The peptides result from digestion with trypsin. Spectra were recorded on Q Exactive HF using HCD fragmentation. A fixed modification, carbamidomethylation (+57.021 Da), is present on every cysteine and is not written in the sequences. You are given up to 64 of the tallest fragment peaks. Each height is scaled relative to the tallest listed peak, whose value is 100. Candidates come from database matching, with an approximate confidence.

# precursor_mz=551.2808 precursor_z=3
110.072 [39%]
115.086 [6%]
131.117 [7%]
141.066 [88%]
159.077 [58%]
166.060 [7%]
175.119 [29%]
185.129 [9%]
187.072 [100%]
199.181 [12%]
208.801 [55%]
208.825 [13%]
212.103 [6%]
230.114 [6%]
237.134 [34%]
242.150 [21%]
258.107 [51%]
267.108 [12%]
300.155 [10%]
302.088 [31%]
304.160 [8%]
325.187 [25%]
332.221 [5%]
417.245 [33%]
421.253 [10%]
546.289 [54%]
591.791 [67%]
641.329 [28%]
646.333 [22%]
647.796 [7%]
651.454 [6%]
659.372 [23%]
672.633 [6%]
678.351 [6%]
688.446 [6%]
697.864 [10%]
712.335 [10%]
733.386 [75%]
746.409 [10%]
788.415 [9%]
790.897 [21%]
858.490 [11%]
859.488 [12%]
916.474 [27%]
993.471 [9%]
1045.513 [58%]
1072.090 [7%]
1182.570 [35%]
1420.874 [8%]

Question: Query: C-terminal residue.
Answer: R = arginine.

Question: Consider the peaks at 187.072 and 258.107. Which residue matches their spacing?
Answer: Between the peaks lies a gap of 71.035, matching alanine (A), for which the residue mass is 71.037.

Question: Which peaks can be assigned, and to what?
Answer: 175.12 -> y_1; 304.16 -> y_2; 417.25 -> y_3; 546.29 -> y_4; 659.37 -> y_5; 788.42 -> y_6; 916.47 -> y_7; 1045.51 -> y_8; 1182.57 -> y_9; 591.79 -> y_9^2; 641.33 -> y_10^2; 697.86 -> y_11^2; 733.39 -> y_12^2; 790.90 -> y_13^2; 187.07 -> b_2; 258.11 -> b_3; 993.47 -> b_9; 159.08 -> a_2; 230.11 -> a_3; 185.13 -> AL internal; 237.13 -> VH internal; 267.11 -> HE internal; 300.16 -> DAL internal; 421.25 -> ALVH internal; 110.07 -> imm. H

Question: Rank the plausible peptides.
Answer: ADALVHEQELELER (99%)